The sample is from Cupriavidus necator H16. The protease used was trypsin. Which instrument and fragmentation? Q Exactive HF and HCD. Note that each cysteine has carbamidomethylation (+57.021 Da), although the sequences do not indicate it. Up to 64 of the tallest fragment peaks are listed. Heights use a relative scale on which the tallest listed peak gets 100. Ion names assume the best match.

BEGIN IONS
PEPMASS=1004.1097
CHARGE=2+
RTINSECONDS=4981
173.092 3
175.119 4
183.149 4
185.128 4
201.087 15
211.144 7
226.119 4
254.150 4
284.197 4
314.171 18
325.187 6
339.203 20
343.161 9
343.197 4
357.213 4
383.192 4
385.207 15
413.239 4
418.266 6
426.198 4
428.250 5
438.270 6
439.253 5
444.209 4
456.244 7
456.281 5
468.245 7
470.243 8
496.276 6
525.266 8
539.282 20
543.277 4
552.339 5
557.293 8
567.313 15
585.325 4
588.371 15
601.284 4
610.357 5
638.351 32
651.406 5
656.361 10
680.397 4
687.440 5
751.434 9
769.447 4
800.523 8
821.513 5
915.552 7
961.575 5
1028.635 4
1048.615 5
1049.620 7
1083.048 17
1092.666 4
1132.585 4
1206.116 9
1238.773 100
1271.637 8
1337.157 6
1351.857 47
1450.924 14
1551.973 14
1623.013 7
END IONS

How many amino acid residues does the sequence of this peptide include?
The peptide is 20 residues long.

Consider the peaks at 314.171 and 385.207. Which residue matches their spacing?
A residue mass of 71.037, that of alanine (A), matches the observed gap of 71.036.

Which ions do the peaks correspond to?
- y12, 1238.773
- y13, 1351.857
- b7-18, 638.351
- b6-18, 539.282
- b3, 314.171
- y6, 588.371
- b2, 201.087
- b4, 385.207
- y14, 1450.924
- y15, 1551.973
- b7, 656.361
- b8-18, 751.434
- b6, 557.293
- y8, 800.523
- int(LP), 211.144
- b5, 456.244
- y9, 915.552
- y16, 1623.013
- y4, 418.266
- int(PLLD), 439.253
- b10-18, 961.575
- y7, 687.440
- a5, 428.250
- int(PLLDL), 552.339
- int(PLLDLV), 651.406
- int(LP-28), 183.149
- b8, 769.447
- y10, 1028.635
- int(IA), 185.128
- a4, 357.213
- b11, 1092.666
- int(AATV), 343.197
- a2, 173.092

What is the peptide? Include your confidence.
AEIAATVLPLLDLVGLSALK
Est. probability: 99%
Lower-ranked matches: none in contention